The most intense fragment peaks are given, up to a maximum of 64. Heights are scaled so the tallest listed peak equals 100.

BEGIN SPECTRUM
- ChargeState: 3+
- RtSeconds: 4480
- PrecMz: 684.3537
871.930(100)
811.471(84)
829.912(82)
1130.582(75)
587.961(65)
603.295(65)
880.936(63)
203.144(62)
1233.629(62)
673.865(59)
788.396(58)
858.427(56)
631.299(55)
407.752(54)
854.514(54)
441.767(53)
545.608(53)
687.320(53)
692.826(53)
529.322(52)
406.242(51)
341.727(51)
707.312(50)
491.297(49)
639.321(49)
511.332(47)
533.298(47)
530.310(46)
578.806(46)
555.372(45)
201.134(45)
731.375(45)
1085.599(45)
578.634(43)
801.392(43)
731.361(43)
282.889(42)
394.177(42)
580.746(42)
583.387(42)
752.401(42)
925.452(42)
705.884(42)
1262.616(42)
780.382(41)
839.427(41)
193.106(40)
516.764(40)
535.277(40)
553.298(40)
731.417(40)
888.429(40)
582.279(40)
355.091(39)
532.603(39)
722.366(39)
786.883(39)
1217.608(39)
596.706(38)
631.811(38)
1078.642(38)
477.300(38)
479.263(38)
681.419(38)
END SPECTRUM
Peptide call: DLAKVQRAVC[+45.9877]MLSNTTAIA (confidence 0.60)
What each peak is: 811.471: b7, 406.242: b7^2, 441.767: b8^2 +A, 491.297: b9^2 +V, 1130.582: b10 +C[+45.9877], 731.375: b13^2 +MLS, 788.396: b14^2 +N, 722.366: b13-H2O^2, 829.912: b15-H2O^2, 880.936: b16-NH3^2

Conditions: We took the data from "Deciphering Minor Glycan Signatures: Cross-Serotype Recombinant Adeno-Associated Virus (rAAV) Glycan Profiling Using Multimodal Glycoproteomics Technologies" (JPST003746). Recorded for this sample: organism: adeno-associated virus (recombinant vector); strain: AAV serotype 5; material: purified recombinant AAV vector preparation. Peptides were produced with Asp-N as the protease. Mass spectrometer used: timsTOF fleX MALDI-2.